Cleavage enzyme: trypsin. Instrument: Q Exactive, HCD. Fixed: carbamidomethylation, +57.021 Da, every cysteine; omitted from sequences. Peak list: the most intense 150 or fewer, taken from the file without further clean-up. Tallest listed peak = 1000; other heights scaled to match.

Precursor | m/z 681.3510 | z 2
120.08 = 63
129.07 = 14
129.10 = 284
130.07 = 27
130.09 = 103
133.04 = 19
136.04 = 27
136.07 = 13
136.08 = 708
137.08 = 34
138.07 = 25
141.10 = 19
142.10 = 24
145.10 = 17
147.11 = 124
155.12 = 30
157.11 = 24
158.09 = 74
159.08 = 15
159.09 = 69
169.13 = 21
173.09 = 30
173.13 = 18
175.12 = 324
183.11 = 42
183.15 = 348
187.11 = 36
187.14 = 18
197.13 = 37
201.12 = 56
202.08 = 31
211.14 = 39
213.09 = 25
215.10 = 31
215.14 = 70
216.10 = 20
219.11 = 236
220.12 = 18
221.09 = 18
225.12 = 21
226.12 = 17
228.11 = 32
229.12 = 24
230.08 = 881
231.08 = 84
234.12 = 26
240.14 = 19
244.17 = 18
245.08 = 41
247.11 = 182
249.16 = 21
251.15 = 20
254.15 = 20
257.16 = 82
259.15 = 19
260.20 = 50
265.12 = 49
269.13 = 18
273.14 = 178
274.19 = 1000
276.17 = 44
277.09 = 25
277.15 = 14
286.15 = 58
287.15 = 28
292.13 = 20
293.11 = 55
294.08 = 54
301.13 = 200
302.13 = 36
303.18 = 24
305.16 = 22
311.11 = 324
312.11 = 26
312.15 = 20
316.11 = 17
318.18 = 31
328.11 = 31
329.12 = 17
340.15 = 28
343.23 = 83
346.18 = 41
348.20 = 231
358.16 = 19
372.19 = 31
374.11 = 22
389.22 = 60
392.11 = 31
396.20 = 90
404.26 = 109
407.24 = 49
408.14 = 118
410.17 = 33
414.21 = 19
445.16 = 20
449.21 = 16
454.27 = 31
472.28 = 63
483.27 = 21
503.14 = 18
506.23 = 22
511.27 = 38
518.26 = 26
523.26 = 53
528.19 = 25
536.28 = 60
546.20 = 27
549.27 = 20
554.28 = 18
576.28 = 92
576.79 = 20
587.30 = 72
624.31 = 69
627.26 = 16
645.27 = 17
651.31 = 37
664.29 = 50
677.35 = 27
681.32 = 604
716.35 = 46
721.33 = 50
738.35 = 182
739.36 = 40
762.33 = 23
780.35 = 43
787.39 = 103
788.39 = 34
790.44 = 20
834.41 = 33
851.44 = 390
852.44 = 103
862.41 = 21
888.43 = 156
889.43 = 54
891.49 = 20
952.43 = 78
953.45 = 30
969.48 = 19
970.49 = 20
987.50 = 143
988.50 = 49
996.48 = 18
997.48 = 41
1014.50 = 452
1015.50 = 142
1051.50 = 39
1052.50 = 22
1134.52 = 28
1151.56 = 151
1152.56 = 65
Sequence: (+26.02)-AIHYLNTGYQR (0.85)
Mods: an acetaldehyde adduct on the N-terminus | Calculated mass: 1360.6888 Da | Intensity explained: 32% | Bonds covered: 8 of 10 | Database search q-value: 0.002 | Neutral mass: 1360.687 Da | Residues the ladder does not order: A1-I2, G8-Y9
Assignments: 175.12 = y(1), 303.18 = y(2), 523.26 = y(4), 624.31 = y(5), 738.35 = y(6), 851.44 = y(7), 1014.50 = y(8), 1151.56 = y(9), 576.28 = y(9)²⁺, 211.14 = b(2), 348.20 = b(3), 511.27 = b(4), 157.11 = y(1)-H2O, 158.09 = y(1)-NH3, 286.15 = y(2)-NH3, 449.21 = y(3)-NH3, 506.23 = y(4)-NH3, 721.33 = y(6)-NH3, 834.41 = y(7)-NH3, 996.48 = y(8)-H2O, 997.48 = y(8)-NH3, 183.15 = a(2), 483.27 = a(4), 414.21 = IHY internal, 136.08 = Y immonium, 137.08 = Y immonium isotope, 576.79 = y(9)²⁺ isotope, 739.36 = y(6) isotope, 852.44 = y(7) isotope, 1015.50 = y(8) isotope, 1152.56 = y(9) isotope